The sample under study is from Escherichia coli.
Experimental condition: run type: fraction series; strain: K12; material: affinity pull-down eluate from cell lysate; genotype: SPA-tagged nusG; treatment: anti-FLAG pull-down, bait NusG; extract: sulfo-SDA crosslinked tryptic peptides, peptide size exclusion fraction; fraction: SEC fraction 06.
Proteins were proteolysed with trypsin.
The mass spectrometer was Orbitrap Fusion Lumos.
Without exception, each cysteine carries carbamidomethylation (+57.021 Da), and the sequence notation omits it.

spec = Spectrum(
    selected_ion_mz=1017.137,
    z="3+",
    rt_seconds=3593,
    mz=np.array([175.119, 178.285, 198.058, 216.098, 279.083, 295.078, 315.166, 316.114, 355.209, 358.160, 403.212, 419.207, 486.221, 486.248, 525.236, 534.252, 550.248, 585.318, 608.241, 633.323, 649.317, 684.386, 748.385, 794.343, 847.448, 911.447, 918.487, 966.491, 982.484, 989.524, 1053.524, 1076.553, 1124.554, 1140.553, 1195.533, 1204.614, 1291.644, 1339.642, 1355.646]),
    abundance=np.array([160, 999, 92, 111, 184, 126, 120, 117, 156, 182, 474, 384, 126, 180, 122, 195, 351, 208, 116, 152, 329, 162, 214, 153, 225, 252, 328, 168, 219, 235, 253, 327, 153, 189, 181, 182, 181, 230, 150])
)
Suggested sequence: M(+15.99)MLTDSVSSVQIEDAASQSAAYVVMPM(+15.99)R (very low); MM(+15.99)LTDSVSSVQIEDAASQSAAYVVMPM(+15.99)R (very low); M(+15.99)MLTDSVSSVQIEDAASQSAAYVVM(+15.99)PMR (very low); MM(+15.99)LTDSVSSVQIEDAASQSAAYVVM(+15.99)PMR (very low)
The doubt is over which residue is modified.
Explained peaks, taking the likeliest candidate: 175.119 is y1, 279.083 is b2, 315.166 is int. SVQ, 316.114 is int. EDA, 355.209 is y3-CH4SO, 358.160 is int. IED, 419.207 is y3, 486.221 is int. QIED, 486.248 is y4-CH4SO, 550.248 is y4, 585.318 is y5-CH4SO, 608.241 is b5, 649.317 is y5, 684.386 is y6-CH4SO, 748.385 is y6, 794.343 is b7, 847.448 is y7-CH4SO, 911.447 is y7, 918.487 is y8-CH4SO, 982.484 is y8, 989.524 is y9-CH4SO, 1053.524 is y9, 1076.553 is y10-CH4SO, 1140.553 is y10, 1195.533 is b11, 1204.614 is y11-CH4SO, 1291.644 is y12-CH4SO, 1355.646 is y12